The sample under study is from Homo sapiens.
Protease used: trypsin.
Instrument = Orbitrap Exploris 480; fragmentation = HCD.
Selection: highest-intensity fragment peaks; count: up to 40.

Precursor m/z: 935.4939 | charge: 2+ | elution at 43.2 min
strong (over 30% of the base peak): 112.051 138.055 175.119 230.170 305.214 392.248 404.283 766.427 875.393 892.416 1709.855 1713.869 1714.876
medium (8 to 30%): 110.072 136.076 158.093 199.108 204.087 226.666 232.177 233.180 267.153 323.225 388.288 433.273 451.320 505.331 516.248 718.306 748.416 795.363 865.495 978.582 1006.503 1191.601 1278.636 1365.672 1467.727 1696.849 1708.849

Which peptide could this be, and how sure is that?
* [TMTpro]-SLSSSVLPPSYASDR - 99%

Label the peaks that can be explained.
[(136.076, "imm. Y"), (158.093, "y1-NH3"), (175.119, "y1"), (305.214, "cleaved tag"), (392.248, "b1"), (505.331, "b2"), (516.248, "internal PPSYA"), (748.416, "b5-H2O"), (766.427, "b5"), (795.363, "y7"), (865.495, "b6"), (875.393, "y8-NH3"), (892.416, "y8"), (978.582, "b7"), (1191.601, "y11"), (1278.636, "y12"), (1365.672, "y13")]

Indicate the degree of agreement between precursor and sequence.
Taking 935.4975 as the calculated m/z, the error equals -3.8 ppm.